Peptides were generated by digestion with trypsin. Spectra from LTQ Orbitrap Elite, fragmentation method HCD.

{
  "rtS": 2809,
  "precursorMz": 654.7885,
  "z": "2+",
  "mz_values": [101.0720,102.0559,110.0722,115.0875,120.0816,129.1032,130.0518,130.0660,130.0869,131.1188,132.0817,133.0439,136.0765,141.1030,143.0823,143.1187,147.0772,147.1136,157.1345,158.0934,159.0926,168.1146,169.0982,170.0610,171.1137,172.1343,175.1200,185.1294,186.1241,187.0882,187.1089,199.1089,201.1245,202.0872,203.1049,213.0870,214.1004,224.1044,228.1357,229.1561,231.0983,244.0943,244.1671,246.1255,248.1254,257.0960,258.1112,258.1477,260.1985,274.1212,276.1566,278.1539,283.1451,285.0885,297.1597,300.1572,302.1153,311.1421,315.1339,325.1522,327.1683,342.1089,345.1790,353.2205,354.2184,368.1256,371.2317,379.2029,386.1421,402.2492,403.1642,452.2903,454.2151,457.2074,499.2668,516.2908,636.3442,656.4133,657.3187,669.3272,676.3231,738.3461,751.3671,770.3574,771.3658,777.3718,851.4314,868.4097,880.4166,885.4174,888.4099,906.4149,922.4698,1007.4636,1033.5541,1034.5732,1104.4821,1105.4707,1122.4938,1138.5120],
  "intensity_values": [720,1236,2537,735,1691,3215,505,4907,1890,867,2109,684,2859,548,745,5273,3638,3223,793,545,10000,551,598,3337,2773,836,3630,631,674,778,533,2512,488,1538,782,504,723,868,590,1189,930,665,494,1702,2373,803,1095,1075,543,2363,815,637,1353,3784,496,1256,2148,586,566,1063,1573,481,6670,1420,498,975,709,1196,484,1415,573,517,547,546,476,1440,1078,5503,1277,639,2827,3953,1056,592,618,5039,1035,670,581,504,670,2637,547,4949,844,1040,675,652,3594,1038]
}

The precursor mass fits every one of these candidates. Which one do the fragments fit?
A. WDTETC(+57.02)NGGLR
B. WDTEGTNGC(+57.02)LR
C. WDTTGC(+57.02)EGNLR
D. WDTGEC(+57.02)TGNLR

Option A. b and y ions that find a matching peak: 10 for A, 7 for B, 7 for C and 7 for D.

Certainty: near certain
Peak assignments: immonium E = 102.06, immonium C(cam) = 133.04, y1-NH3 = 158.09, immonium W = 159.09, y1 = 175.12, a2 = 274.12, b2 = 302.12, y4 = 402.25, b3 = 403.16, y5-NH3 = 499.27, y5 = 516.29, y6 = 676.32, y7 = 777.37, y8-H2O = 888.41, y8 = 906.41, y9 = 1007.46, y10-H2O = 1104.48, y10-NH3 = 1105.47, y10 = 1122.49
Another precursor seems to contribute: GIGSNEDGSITMK, charge 2, m/z 654.81; its peaks: y1 = 147.11, b2 = 171.11, b3 = 228.14, y2 = 278.15, y3 = 379.20, y6 = 636.34, y7 = 751.37, y8 = 880.42, y11 = 1138.51